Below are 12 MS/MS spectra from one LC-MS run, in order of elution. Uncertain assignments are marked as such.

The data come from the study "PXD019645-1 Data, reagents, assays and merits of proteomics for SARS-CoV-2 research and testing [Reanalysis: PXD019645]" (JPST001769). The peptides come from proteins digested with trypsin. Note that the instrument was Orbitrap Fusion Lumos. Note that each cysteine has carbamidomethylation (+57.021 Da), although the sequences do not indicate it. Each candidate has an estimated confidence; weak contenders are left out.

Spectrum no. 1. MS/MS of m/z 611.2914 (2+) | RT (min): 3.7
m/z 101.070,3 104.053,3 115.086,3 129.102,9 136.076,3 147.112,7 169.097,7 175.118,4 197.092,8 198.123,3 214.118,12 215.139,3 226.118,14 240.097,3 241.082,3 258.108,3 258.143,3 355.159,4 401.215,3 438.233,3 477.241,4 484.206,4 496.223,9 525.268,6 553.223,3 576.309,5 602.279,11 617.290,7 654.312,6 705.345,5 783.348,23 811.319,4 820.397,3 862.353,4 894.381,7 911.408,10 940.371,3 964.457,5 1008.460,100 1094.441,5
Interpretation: VNPQEESYQK [very high]
Peaks accounted for:
147.112	y1 +K
438.233	y3 +YQ
525.268	y4 +S
654.312	y5 +E
783.348	y6 +E
911.408	y7 +Q
1008.460	y8 +P
214.118	b2 +VN
129.102	y1-H2O
258.143	y2-NH3
894.381	y7-NH3
496.223	y8-NH3++
197.092	b2-NH3
602.279	parent-H2O++
198.123	internal PQ-CO
226.118	internal PQ
240.097	internal QE-H2O
258.108	internal QE
355.159	internal PQE
484.206	internal PQEE
101.070	imm. Q
136.076	imm. Y

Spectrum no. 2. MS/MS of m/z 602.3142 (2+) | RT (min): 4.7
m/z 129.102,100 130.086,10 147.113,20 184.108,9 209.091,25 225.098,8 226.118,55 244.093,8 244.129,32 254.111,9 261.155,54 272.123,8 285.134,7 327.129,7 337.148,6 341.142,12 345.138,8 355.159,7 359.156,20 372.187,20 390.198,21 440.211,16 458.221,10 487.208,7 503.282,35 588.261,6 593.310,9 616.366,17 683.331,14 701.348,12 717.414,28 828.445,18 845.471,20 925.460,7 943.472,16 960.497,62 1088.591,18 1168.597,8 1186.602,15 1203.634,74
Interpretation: DKDQTILENK [very high]
Peaks accounted for:
147.113	y1 +K
261.155	y2 +N
390.198	y3 +E
503.282	y4 +L
616.366	y5 +I
717.414	y6 +T
845.471	y7 +Q
960.497	y8 +D
1088.591	y9 +K
244.129	b2 +DK
359.156	b3 +D
588.261	b5 +QT
701.348	b6 +I
943.472	b8 +LE
129.102	y1-H2O
130.086	y1-NH3
372.187	y3-H2O
828.445	y7-NH3
226.118	b2-H2O
341.142	b3-H2O
683.331	b6-H2O
925.460	b8-H2O
593.310	parent-H2O++
244.093	internal DQ
327.129	internal DQT-H2O
345.138	internal DQT
458.221	internal DQTI

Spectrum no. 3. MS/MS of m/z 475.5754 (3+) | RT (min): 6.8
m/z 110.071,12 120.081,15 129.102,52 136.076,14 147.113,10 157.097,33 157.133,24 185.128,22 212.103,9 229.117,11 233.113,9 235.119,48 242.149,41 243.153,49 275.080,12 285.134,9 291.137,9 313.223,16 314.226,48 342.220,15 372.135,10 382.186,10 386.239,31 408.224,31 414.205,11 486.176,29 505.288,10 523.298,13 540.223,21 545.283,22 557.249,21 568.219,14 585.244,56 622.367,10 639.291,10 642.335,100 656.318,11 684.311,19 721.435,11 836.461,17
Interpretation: VPNCNVVPHFNK [very high]
Peaks accounted for:
147.113	y1 +K
408.224	y3 +FN
545.283	y4 +H
642.335	y5 +P
585.244	b5
684.311	b6 +V
129.102	y1-H2O
568.219	b5-NH3
557.249	a5
656.318	a6
372.135	internal PNC
382.186	internal PHF
486.176	internal PNCN
110.071	imm. H
120.081	imm. F

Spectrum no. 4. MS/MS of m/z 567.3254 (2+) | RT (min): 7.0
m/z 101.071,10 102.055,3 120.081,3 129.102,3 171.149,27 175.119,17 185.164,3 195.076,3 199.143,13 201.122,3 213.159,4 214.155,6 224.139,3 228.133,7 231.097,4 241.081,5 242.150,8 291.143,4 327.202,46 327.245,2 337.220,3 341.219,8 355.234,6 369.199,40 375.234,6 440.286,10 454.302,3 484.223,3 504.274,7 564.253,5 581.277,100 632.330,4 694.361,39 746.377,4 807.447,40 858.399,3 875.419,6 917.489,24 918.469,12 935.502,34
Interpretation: VVQLLPDGHR [very high]
Peaks accounted for:
175.119	y1 +R
369.199	y3 +GH
484.223	y4 +D
581.277	y5 +P
291.143	y5++
694.361	y6 +L
807.447	y7 +L
935.502	y8 +Q
199.143	b2 +VV
327.202	b3 +Q
440.286	b4 +L
564.253	y5-NH3
917.489	y8-H2O
918.469	y8-NH3
171.149	a2
214.155	internal QL-CO
228.133	internal VQ
242.150	internal QL
341.219	internal VQL
355.234	internal QLL
454.302	internal VQLL
101.071	imm. Q

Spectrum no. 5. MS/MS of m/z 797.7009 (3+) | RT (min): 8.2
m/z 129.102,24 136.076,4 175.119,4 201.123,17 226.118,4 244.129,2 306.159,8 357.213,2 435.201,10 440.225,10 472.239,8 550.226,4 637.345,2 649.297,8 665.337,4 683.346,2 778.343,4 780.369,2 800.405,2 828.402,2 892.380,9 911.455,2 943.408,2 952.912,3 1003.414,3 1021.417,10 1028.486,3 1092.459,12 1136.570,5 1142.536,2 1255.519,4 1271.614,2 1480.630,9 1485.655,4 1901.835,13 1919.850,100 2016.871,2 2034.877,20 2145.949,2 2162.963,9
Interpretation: DIKDPARDPQYAENEVDEMR [very high]
Peaks accounted for:
175.119	y1 +R
306.159	y2 +M
435.201	y3 +E
550.226	y4 +D
649.297	y5 +V
778.343	y6 +E
892.380	y7 +N
1021.417	y8 +E
1092.459	y9 +A
1255.519	y10 +Y
1480.630	y12 +PQ
1919.850	y16
2034.877	y17 +D
2162.963	y18 +K
357.213	b3 +DIK
472.239	b4 +D
911.455	b8
1136.570	b10 +PQ
1003.414	y8-H2O
1901.835	y16-H2O
2016.871	y17-H2O
2145.949	y18-NH3
201.123	a2
226.118	internal PQ
244.129	internal KD
440.225	internal DPAR
665.337	internal PARDPQ
136.076	imm. Y

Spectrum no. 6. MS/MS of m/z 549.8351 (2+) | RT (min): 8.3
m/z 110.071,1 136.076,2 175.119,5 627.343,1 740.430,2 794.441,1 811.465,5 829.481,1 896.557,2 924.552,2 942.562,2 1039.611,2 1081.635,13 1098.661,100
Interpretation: RLEEVLAIR [high]
Peaks accounted for:
175.119	y1 +R
829.481	y7
942.562	y8 +L
627.343	b5
740.430	b6 +L
811.465	b7 +A
924.552	b8 +I
794.441	b7-NH3
896.557	a8
1098.661	parent

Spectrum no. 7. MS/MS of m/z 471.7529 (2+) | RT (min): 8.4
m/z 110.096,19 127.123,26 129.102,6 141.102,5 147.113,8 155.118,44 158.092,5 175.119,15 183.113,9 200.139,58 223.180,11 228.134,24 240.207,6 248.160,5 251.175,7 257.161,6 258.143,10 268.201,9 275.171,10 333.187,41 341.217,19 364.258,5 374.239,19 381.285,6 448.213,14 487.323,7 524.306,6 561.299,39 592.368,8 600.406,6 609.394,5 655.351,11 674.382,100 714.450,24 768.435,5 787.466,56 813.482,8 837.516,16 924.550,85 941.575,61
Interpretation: SSIMYLTK [high]
Peaks accounted for:
147.113	y1 +K
248.160	y2 +T
524.306	y4 +YL
655.351	y5 +M
768.435	y6 +I
129.102	y1-H2O

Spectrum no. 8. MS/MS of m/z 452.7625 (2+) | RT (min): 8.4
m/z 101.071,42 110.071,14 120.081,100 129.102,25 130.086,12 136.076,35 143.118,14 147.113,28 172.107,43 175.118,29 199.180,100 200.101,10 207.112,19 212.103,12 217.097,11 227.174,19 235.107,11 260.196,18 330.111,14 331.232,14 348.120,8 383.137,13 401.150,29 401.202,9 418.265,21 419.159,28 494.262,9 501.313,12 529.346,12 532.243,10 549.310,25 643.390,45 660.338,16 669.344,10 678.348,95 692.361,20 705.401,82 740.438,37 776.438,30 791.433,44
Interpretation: IIEMSAIK [very high]
Peaks accounted for:
147.113	y1 +K
260.196	y2 +I
331.232	y3 +A
418.265	y4 +S
549.310	y5 +M
678.348	y6 +E
791.433	y7 +I
227.174	b2 +II
129.102	y1-H2O
130.086	y1-NH3
660.338	y6-H2O
199.180	a2
330.111	internal EMS-H2O
348.120	internal EMS
419.159	internal EMSA

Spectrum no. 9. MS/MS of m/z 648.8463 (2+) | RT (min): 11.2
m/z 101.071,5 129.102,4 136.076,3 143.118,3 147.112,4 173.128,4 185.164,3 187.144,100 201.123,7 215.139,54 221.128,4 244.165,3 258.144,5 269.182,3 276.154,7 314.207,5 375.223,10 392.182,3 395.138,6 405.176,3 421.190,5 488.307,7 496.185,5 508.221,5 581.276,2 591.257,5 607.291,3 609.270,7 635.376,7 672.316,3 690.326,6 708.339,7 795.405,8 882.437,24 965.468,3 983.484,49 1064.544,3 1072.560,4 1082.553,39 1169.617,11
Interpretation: TLVTSCFLVEK [very high]
Peaks accounted for:
147.112	y1 +K
276.154	y2 +E
375.223	y3 +V
488.307	y4 +L
635.376	y5 +F
795.405	y6 +C
882.437	y7 +S
983.484	y8 +T
1082.553	y9 +V
215.139	b2 +TL
314.207	b3 +V
129.102	y1-H2O
258.144	y2-H2O
965.468	y8-H2O
1064.544	y9-H2O
187.144	a2
173.128	internal VT-CO
201.123	internal VT
395.138	internal SCF
421.190	internal CFL
496.185	internal TSCF
508.221	internal SCFL

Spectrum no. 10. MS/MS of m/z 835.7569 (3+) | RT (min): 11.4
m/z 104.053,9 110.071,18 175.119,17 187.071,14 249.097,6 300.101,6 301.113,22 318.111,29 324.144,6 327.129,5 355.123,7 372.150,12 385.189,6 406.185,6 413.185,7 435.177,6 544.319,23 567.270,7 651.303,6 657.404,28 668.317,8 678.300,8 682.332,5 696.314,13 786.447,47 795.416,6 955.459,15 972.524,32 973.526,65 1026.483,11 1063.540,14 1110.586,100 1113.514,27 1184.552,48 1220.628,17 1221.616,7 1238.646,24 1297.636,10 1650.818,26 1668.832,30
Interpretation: MLNHAPSVQIHDVPADLLTYDR [low]
Peaks accounted for:
175.119	y1 +R
1063.540	y9
567.270	b5
104.053	imm. M
110.071	imm. H

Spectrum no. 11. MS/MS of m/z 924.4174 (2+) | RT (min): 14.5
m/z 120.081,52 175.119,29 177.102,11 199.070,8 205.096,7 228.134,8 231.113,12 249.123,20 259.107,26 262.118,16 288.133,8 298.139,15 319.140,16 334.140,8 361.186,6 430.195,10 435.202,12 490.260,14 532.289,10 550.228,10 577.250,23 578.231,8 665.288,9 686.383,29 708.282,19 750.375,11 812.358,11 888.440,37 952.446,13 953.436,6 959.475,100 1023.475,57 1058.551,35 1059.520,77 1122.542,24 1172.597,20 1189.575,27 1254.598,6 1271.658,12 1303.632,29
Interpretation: EFGFNMVASDM[+15.9949]ISLDR [high]
Peaks accounted for:
175.119	y1 +R
490.260	y4 +SLD
750.375	y6 +M[+15.9949]I
952.446	y8 +SD
1023.475	y9 +A
1122.542	y10 +V
334.140	b3 +EFG
686.383	y6-CH4SO
888.440	y8-CH4SO
959.475	y9-CH4SO
1058.551	y10-CH4SO
1303.632	y12-CH4SO
259.107	b2-H2O
578.231	b5-NH3
708.282	b6-H2O
249.123	a2
319.140	internal GFN
120.081	imm. F

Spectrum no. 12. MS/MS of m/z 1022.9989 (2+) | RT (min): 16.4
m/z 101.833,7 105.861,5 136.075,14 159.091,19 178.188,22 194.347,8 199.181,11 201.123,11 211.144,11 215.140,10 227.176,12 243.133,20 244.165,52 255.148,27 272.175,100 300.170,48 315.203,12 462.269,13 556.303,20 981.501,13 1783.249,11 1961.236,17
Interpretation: WLLEYTEEYDQIFAPK [high]
Peaks accounted for:
244.165	y2 +PK
315.203	y3 +A
462.269	y4 +F
981.501	y8
300.170	b2 +WL
272.175	a2
199.181	internal LL-CO
215.140	internal LE-CO
227.176	internal LL
243.133	internal LE
136.075	imm. Y
159.091	imm. W